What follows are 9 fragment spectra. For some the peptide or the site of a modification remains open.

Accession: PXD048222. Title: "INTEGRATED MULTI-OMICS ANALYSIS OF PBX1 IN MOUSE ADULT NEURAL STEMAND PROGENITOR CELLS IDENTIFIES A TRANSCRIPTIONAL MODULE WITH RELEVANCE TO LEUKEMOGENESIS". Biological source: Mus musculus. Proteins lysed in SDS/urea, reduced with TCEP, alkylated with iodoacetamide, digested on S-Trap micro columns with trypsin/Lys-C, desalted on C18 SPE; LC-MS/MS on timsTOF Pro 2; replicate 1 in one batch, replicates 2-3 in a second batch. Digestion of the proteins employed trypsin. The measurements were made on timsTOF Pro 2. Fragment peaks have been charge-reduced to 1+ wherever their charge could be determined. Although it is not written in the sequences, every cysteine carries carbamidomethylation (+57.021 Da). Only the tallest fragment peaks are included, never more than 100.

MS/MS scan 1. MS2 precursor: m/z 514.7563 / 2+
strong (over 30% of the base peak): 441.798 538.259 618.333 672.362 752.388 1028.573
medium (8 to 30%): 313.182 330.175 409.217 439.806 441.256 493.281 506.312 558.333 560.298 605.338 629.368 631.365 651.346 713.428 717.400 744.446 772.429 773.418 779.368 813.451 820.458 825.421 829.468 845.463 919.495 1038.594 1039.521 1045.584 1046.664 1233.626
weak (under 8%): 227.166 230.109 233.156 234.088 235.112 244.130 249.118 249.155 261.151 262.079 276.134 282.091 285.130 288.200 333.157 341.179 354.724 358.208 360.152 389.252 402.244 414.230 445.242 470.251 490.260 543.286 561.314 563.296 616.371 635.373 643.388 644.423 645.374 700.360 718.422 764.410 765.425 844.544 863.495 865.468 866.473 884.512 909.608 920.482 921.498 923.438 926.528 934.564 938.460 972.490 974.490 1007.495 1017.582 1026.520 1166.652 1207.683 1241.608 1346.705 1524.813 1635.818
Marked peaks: 409.217 -> y3 +FSR | 538.259 -> y4 +E | 651.346 -> y5 +L | 752.388 -> y6 +T | 360.152 -> b3-H2O
Candidates:
#1 EFTLEFSR, moderate

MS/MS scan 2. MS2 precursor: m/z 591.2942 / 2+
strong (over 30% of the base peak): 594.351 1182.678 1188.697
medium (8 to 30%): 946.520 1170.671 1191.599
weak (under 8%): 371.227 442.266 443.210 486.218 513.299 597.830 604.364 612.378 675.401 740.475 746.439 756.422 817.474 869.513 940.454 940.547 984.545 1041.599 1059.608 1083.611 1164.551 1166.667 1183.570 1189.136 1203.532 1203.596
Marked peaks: no ion series assigned
Candidates: unassigned

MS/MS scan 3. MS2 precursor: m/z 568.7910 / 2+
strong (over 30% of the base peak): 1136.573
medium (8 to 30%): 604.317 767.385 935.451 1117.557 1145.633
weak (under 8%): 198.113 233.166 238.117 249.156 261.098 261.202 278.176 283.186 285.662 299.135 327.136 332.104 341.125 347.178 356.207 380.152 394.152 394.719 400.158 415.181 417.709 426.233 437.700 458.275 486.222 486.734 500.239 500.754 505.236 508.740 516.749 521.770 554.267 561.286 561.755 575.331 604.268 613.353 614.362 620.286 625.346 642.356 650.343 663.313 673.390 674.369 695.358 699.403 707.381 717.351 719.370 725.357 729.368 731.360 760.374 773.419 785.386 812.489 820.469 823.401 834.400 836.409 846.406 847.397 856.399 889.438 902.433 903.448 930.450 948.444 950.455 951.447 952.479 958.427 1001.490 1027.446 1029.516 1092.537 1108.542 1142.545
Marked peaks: no ion series assigned
Candidates: no reliable match

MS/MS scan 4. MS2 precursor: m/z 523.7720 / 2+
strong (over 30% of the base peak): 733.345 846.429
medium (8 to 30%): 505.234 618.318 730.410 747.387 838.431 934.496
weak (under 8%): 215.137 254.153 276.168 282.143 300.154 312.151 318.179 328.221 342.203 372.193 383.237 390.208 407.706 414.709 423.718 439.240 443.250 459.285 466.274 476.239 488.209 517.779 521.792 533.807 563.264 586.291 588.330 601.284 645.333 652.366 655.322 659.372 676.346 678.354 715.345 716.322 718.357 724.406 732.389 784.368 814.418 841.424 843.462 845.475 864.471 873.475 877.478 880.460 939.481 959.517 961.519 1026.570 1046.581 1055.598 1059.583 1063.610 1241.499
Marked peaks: 563.264 -> y5 | 676.346 -> y6 +L | 747.387 -> y7 +A | 300.154 -> b3 +[Acetyl]-ASV | 282.143 -> b3-H2O
Candidates:
#1 [Acetyl]-ASVALSEAEK, moderate

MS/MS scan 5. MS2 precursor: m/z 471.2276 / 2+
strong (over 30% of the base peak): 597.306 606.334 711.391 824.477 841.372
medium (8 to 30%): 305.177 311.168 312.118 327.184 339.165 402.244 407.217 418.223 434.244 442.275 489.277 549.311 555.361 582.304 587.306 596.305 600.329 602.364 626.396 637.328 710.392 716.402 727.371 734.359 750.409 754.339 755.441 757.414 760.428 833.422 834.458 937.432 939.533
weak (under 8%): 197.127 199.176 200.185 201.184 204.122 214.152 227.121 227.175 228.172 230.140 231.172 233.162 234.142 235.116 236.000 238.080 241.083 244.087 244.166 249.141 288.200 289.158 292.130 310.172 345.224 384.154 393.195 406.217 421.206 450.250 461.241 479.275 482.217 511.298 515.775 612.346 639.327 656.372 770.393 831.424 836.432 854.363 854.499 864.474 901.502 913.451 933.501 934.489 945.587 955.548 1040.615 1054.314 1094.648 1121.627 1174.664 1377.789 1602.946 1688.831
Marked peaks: no ion series assigned
Candidates: unidentified

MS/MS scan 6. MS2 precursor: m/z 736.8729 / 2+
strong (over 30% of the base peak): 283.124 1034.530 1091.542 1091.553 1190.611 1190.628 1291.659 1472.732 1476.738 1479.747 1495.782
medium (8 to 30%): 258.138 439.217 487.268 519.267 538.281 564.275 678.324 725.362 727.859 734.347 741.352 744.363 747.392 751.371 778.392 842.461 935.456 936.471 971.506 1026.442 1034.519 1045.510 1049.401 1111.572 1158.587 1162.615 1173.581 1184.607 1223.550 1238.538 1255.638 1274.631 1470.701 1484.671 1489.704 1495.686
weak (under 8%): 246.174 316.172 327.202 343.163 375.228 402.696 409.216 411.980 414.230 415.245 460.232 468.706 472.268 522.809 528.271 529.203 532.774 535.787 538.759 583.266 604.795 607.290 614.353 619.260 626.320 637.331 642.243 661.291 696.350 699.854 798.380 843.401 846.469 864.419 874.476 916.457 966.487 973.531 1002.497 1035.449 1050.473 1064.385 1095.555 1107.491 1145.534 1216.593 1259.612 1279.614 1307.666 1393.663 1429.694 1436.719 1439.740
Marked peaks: no ion series assigned
Candidates: no reliable match

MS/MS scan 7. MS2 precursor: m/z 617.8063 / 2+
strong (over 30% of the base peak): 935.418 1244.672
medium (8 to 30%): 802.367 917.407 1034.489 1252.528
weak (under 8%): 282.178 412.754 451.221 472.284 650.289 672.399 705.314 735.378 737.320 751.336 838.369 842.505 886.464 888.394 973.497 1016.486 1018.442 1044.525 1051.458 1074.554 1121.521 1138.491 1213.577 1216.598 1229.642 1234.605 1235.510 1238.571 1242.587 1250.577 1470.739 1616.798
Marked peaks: no ion series assigned
Candidates: no peptide assigned

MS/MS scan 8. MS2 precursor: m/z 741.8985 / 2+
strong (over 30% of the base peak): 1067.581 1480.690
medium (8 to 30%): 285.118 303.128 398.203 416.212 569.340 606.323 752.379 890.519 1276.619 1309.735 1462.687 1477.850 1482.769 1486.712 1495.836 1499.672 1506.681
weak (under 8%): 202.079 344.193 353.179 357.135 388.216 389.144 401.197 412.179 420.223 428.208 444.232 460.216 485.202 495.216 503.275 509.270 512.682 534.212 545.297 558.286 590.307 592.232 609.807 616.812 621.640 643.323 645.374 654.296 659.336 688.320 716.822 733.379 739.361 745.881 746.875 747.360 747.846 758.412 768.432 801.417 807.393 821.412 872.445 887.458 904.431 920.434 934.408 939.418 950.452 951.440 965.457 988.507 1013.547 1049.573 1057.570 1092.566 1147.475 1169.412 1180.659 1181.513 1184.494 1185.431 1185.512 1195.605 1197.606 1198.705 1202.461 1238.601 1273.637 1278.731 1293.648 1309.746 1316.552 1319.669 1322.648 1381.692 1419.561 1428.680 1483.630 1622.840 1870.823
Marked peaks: no ion series assigned
Candidates: unidentified

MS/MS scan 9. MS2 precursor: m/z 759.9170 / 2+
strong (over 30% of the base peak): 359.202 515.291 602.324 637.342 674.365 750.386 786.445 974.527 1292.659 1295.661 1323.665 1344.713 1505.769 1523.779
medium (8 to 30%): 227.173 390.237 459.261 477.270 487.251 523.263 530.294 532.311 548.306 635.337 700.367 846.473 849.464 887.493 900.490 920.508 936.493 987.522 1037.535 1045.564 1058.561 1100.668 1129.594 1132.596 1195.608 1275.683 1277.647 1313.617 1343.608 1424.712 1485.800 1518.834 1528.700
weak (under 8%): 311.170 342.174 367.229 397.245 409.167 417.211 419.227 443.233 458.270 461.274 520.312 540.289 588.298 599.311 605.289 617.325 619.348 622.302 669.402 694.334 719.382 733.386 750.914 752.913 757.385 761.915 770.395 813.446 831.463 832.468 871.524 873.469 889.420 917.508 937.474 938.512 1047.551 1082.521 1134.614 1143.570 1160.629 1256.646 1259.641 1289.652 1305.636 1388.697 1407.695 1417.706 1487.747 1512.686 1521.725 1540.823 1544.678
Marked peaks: no ion series assigned
Candidates: no reliable match